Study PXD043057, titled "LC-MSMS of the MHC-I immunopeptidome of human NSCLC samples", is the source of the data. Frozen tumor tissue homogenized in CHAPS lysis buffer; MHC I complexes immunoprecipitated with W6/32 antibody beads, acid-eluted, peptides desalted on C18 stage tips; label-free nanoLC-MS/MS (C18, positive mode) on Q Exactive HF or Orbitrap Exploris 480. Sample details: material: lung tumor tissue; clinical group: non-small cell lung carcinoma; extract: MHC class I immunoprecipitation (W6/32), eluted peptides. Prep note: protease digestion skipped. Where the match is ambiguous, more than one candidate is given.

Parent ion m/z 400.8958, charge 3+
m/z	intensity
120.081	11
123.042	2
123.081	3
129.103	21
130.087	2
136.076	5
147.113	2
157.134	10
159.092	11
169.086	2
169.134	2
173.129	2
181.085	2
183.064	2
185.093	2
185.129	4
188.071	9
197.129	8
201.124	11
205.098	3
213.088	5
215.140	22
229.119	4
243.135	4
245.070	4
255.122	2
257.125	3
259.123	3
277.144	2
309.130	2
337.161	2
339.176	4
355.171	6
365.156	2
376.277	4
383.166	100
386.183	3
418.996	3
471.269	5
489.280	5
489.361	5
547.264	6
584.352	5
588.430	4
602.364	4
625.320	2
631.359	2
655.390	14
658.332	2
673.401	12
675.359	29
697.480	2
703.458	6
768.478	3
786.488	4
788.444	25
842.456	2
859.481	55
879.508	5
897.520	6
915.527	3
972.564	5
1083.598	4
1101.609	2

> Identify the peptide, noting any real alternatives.
VEIAIKRADW (firm, 99%)

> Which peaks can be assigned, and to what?
159.09 = immonium W | 201.12 = a2 | 205.10 = y1 | 229.12 = b2 | 471.27 = int(KRAD) | 547.26 = y4 | 658.33 = y5-NH3 | 675.36 = y5 | 788.44 = y6 | 842.46 = y7-NH3 | 859.48 = y7 | 972.56 = y8 | 1083.60 = y9-H2O | 1101.61 = y9

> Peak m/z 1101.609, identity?
mz=1101.609; ion=y9; description=the last 9 residues (EIAIKRADW), charge 1+

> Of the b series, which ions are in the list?
b2.

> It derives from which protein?
E3 ubiquitin-protein ligase TRIM21 (TRIM21, P19474), residues 158 to 167.